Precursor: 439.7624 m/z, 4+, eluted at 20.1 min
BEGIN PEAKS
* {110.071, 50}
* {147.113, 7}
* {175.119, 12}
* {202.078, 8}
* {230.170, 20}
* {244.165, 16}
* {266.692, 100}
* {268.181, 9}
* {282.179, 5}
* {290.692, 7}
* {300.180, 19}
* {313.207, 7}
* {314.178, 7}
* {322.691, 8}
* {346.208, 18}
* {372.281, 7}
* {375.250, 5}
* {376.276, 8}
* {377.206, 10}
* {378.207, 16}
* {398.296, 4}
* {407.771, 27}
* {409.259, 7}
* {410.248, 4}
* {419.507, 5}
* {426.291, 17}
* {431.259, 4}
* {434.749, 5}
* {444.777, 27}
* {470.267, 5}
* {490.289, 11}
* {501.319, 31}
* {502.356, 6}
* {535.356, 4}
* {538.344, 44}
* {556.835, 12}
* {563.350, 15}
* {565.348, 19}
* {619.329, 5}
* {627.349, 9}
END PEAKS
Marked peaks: y2++ = 266.692, immonium H = 110.071, y7++ = 501.319, y6++ = 444.777, intact tag = 230.170, y8++ = 565.348, b2-CH4SO = 426.291, b4++ = 378.207, b3-CH4SO = 563.350, y8-NH3++ = 556.835, y1 = 175.119, b2 = 490.289, b1 = 377.206, b3 = 627.349, y5++ = 409.259, b3++ = 314.178, b5++ = 434.749, b6++ = 470.267
Best candidate: [TMT6plex]-M[Oxidation]IHQLAAVDK[TMT6plex]R
Match confidence: very high, 99%
Modified residues: a TMT 6/10/11-plex tag on the N-terminus, oxidation on M1 and a TMT 6/10/11-plex tag on K10
Formula: C71[13C]8H136N20[15N]2O20S
Calculated mass: 1755.0231 Da
Intensity explained: 62%
Stretches of unproven order: A7-D9

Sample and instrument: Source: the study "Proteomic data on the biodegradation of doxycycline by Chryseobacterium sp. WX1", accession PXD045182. Sample organism: Chryseobacterium sp. P567. Recorded for this sample: strain: WX1; material: cells; time: 24 h; medium: doxycycline degradation medium. The proteins underwent trypsin digestion. Spectra were recorded on Orbitrap Exploris 480 using HCD fragmentation.